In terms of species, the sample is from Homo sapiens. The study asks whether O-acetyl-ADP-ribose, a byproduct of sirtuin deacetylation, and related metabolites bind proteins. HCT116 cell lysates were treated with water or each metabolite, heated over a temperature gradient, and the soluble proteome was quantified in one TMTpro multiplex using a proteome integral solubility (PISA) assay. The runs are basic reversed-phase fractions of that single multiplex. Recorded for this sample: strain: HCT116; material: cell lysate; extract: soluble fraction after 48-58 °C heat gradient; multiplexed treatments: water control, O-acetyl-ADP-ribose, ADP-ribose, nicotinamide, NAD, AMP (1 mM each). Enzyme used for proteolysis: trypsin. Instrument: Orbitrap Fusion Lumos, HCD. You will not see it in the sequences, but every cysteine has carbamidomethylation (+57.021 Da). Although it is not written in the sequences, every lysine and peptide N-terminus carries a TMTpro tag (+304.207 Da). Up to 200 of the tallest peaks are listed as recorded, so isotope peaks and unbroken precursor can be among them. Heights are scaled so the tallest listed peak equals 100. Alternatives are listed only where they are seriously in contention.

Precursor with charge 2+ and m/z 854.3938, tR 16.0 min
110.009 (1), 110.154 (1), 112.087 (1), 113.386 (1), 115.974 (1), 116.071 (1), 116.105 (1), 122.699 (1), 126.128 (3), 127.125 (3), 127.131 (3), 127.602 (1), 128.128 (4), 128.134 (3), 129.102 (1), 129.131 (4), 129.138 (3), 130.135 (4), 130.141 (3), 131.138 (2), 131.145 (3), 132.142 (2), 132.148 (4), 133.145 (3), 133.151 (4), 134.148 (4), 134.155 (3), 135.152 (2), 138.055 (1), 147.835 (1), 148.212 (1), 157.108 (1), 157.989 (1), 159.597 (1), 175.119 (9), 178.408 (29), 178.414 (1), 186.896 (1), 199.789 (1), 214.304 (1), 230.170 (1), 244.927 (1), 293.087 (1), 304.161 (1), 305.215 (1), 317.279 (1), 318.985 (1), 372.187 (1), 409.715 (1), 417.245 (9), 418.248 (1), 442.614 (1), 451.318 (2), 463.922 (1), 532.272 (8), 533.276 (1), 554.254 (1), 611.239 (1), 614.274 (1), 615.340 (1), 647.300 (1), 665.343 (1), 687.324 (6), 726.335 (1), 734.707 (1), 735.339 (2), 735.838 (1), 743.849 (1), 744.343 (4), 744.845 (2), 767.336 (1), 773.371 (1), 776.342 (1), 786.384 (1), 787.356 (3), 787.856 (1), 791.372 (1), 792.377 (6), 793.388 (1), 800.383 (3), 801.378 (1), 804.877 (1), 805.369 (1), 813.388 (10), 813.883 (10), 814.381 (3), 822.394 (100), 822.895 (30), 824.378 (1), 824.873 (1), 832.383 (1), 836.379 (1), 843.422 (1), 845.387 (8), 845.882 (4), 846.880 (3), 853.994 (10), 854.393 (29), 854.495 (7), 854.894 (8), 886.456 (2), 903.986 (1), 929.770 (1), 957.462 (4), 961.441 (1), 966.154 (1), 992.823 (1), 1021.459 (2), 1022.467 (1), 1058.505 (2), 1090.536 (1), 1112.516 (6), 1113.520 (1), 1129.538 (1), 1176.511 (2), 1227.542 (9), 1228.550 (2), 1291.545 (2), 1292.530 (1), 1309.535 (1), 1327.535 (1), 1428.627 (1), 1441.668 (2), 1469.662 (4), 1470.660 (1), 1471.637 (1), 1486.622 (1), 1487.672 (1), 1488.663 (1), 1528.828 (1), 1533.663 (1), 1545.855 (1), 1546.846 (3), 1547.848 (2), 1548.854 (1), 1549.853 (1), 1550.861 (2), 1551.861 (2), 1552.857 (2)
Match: GSTDNLM(ox)DDIER with a sodium ion in place of a proton (+21.982 Da); the site is not settled
Estimated confidence: 40%
Alternative assignments: none of these [60%]
Observed mass: 1706.773 Da
Assignments: p-CH4SO²⁺ = 822.394, p-CH4SO²⁺ 13C = 822.895, p²⁺ = 854.393, y3 = 417.245, b9-CH4SO = 1227.542, y1 = 175.119, p²⁺ 13C = 854.894, y4 = 532.272, p-H2O²⁺ = 845.387, b4 = 687.324, b8-CH4SO = 1112.516, b11-CH4SO = 1469.662, reporter = 128.128, p-H2O²⁺ 13C = 845.882, reporter = 133.151, y8-CH4SO = 957.462, reporter = 130.135, reporter = 132.148, reporter = 134.148, reporter = 129.131, reporter = 126.128, reporter = 128.134, reporter = 134.155, reporter = 131.145, reporter = 127.125, reporter = 130.141, reporter = 129.138, reporter = 127.131, reporter = 133.145, reporter = 132.142, reporter = 131.138, reporter = 135.152, b8 = 1176.511, b9-CH4SO 13C = 1228.550, b9 = 1291.545, y8 = 1021.459, b11-CH4SO 13C = 1470.660, b11 = 1533.663, b8-CH4SO 13C = 1113.520, tag ion = 305.215, y7-CH4SO = 843.422, y5 = 647.300, y4 13C = 533.276, y2 = 304.161, y8 13C = 1022.467, y3 13C = 418.248, y1-H2O = 157.108, R-NH3 immonium = 112.087